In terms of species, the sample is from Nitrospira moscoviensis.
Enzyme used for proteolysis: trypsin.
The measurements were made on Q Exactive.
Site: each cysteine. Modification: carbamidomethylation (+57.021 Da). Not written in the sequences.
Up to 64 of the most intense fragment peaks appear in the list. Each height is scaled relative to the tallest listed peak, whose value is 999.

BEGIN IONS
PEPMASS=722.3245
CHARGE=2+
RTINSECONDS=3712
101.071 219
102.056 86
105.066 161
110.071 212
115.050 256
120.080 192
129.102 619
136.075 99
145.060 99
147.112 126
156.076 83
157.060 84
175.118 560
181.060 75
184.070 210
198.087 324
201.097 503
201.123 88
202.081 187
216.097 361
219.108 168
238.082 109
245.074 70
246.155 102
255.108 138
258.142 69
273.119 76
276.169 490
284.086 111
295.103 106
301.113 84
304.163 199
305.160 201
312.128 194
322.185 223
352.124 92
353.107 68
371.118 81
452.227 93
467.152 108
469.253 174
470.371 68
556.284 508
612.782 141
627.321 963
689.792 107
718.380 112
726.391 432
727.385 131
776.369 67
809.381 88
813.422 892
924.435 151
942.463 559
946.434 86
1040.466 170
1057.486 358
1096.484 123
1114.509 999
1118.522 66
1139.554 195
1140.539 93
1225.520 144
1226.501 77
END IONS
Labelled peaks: 101.07 Imm-Q, 102.06 Imm-E, 115.05 b2, 120.08 Imm-F, 145.06 internal GS, 175.12 y1, 184.07 b3-H2O, 198.09 internal SQ-H2O, 202.08 b3, 216.10 internal SQ, 245.07 internal DE, 255.11 internal GSQ-H2O, 258.14 internal SVA, 273.12 internal GSQ, 301.11 internal QGD, 305.16 y2-NH3, 312.13 b4-H2O, 322.19 y2, 452.23 y3-NH3, 469.25 y3, 556.28 y4, 612.78 y11-H2O(2+), 627.32 y5, 726.39 y6, 813.42 y7, 942.46 y8, 1040.47 y9-NH3, 1057.49 y9, 1114.51 y10
Rank 1: GGSQGDESVASFFR
Estimated confidence: confident, 99%
Alternative assignments: none
Formula: C61H90N18O23; Theoretical neutral mass: 1442.6426 Da; Precursor mass error: -5.7 ppm; Matched intensity: 63%; Cleavages seen: 12 of 13; Protein: Coproporphyrinogen III oxidase (hemY, A0A0K2G9A8); Location: 145-158; Species: Nitrospira moscoviensis; Stretches of unproven order: none